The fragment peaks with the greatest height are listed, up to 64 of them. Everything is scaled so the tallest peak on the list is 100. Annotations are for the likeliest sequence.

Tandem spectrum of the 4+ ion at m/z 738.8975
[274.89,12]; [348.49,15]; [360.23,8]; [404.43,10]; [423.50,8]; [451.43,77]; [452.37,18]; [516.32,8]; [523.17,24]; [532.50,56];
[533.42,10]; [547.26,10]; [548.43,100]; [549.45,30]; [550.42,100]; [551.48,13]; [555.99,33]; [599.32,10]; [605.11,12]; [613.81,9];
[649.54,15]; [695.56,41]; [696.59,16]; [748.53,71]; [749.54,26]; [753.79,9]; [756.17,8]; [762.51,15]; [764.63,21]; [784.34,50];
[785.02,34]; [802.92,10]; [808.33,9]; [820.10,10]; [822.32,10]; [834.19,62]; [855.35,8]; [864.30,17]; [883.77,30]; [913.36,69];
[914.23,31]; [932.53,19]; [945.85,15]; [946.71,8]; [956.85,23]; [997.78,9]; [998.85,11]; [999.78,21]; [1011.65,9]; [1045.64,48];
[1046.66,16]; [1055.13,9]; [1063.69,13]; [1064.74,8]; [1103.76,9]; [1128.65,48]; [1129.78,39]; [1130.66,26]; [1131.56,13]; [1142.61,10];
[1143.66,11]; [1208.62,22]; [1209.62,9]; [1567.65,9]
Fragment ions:
451.43,y1+ +K[+304.2054]
548.43,y2+ +P
274.89,y2++
695.56,y3+ +F
348.49,y3++
1063.69,y7+
808.33,y11++
913.36,y13++ +PI
404.43,b1+ +[+304.2054]-V
748.53,b4+ +QTD
423.50,b5++ +P
1128.65,b8+ +PSV
864.30,b13++
945.85,b14++ +Y
1011.65,b7-H2O+
532.50,b2+ or y7++
1045.64,y7-H2O+ or y16-H2O++
452.37,y1+ 13C
549.45,y2+ 13C
696.59,y3+ 13C
749.54,b4+ 13C
1064.74,y7+ 13C
Putative peptide: [+304.2054]-VQTDPPSVPIC[+57.0215]DLYPN[+0.9840]GVFPK[+304.2054], 0.85
Calculated mass: 2951.5564 Da
Precursor mass error: +1.5 ppm
Share of listed intensity explained: 47%
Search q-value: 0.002
Neutral mass: 2951.561 Da
Order not shown by the fragments: Q2-D4, P6-V8, P9-I10, C11-L13, P15-V18

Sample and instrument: The sample originates from Rattus rattus. Rat INS-1E insulinoma cells were treated with palmitate or thapsigargin over a time course (0, 4, 16, 24 h) in biological duplicate, each set labelled with iTRAQ 8-plex. The study maps the beta-cell proteome response to lipotoxicity and ER stress. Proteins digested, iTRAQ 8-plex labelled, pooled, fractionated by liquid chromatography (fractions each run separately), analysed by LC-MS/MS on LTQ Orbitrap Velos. Conditions of this sample: material: INS-1E insulinoma cells; strain: INS-1E. The peptides come from proteins digested with trypsin. Tandem mass spectra were obtained on LTQ Orbitrap Velos by means of CID fragmentation. Expect fragment mass errors of up to 0.5 m/z.